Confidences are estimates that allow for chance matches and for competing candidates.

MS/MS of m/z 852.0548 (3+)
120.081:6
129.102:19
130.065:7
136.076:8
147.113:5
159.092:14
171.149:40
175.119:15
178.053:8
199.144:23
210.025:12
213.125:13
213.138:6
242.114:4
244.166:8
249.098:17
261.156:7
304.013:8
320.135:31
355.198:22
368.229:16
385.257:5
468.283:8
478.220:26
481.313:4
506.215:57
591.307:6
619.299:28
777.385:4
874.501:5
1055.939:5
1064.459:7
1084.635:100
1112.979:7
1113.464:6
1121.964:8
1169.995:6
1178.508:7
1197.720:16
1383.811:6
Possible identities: {"VVIDGSWHSFDEDDRYWWKN": "60%"}
Observed mass: 2553.143 Da
Annotated peaks:
261.156	y2
1064.459	y16++
1121.964	y17++
1178.508	y18++
199.144	b2
1055.939	y16-NH3++
1169.995	y18-NH3++
171.149	a2
120.081	immonium F
136.076	immonium Y
159.092	immonium W

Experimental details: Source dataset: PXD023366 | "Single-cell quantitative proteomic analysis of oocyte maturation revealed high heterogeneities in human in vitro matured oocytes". Origin (species): Homo sapiens. Sample details: material: oocyte (single cell); time: metaphase II; treatment: in vivo maturation. Proteins were digested with trypsin. Setup: Q Exactive HF, HCD.